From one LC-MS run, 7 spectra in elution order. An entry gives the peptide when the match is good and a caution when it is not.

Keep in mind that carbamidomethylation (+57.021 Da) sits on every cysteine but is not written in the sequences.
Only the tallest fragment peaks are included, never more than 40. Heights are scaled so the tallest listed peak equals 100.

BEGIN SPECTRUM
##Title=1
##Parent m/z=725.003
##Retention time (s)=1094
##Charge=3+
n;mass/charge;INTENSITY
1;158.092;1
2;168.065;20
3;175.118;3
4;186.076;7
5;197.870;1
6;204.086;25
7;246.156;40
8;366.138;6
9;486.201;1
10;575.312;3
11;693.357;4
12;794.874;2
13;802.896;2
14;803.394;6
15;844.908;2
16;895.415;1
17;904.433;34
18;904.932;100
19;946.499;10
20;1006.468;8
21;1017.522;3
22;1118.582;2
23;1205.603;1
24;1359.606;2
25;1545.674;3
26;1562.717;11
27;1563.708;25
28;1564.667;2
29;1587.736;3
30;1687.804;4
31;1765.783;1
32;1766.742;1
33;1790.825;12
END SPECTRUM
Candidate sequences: no confident match

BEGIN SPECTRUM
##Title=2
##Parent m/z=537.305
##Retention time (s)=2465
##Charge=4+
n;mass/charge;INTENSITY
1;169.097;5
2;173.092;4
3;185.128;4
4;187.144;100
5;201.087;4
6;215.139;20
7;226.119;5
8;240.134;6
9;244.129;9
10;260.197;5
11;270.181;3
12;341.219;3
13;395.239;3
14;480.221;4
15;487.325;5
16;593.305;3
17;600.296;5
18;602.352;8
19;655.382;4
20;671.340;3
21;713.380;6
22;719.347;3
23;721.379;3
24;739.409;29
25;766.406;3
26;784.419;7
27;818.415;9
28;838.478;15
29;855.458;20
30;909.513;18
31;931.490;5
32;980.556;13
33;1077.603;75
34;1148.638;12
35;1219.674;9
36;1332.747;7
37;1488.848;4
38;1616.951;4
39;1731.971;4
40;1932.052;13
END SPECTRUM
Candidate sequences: none found

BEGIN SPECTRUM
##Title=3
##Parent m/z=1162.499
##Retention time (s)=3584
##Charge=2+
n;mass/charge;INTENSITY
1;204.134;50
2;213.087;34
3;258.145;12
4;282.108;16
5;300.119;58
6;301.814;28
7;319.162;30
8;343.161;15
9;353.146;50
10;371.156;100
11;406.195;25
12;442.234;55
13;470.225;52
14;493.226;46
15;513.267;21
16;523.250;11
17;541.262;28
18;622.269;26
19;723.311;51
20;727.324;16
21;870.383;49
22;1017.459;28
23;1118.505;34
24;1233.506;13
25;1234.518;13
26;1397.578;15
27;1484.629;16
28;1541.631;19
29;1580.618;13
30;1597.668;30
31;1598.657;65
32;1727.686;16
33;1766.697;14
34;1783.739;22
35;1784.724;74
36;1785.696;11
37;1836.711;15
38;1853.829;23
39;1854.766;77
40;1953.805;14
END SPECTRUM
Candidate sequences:
* EGGLRFLSCCGTMQENDHGR 0.20
* CHTM[+15.9949]LGLFNFTVCEQCYK 0.15
* none of these 0.65
Different peptides fit this precursor.
Annotation for the leading candidate: 1597.668 -> b14, 727.324 -> y6

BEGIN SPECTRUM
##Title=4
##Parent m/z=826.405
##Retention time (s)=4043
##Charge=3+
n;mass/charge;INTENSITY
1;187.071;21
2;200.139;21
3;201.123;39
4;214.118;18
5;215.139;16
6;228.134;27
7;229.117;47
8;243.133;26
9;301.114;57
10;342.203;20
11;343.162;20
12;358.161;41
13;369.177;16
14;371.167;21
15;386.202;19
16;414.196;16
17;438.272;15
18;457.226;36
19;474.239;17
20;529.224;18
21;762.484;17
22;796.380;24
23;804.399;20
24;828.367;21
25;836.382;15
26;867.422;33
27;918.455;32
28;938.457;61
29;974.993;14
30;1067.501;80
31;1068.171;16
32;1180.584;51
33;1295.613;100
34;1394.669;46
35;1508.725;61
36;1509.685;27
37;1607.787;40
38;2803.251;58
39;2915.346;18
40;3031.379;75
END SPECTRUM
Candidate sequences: none found
Some peaks fit a peptide that may have been co-isolated: ANNLDIEVVNVDLEAANEDYKK (3+, m/z 826.08): 438.272 -> y3, 796.380 -> y6, 867.422 -> y7, 938.457 -> y8, 1067.501 -> y9, 1180.584 -> y10, 1295.613 -> y11, 1508.725 -> y13, 1607.787 -> y14

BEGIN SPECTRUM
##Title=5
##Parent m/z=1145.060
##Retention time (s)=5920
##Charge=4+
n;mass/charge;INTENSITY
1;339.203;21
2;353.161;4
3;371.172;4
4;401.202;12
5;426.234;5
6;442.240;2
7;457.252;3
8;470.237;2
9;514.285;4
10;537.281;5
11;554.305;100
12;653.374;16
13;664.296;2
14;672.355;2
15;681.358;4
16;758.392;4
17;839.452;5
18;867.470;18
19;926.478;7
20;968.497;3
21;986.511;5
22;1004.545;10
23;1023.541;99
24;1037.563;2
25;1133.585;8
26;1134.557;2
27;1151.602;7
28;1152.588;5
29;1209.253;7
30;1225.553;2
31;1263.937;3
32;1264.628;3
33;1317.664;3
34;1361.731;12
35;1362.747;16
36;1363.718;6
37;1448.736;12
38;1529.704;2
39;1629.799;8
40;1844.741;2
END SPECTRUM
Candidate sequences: no reliable match

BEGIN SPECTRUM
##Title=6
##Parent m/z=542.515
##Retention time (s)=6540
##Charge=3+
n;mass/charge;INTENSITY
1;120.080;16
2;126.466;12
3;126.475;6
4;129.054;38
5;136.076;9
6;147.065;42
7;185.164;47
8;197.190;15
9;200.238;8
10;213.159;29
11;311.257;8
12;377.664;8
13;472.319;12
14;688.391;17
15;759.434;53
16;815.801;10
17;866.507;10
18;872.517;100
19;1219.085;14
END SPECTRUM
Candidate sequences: none found

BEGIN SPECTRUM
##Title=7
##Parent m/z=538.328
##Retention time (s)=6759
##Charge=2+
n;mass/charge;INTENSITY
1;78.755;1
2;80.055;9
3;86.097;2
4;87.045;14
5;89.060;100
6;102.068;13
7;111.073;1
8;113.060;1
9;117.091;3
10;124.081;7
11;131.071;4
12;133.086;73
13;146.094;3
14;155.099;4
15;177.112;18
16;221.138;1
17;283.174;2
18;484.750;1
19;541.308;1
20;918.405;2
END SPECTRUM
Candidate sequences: no peptide assigned

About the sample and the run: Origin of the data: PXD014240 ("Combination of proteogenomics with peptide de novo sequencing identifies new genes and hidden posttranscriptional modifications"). The sample analysed here came from Sordaria macrospora. Proteogenomics study refining the genome annotation of the model fungus Sordaria macrospora by combining database searches, six-frame translation and de novo peptide sequencing. Wild-type mycelium was grown in different media (BMM, CM, SWG) and for different times (2 to 7 days) to cover developmental and physiological states, including detection of A-to-I RNA editing events. Conditions of this sample: strain: R19027 (wild type); genotype: wild type; genome: PRJNA391581; material: mycelium; time: 7 days; medium: BMM liquid medium; method: trypsin digestion, pH 8. The protease used was trypsin.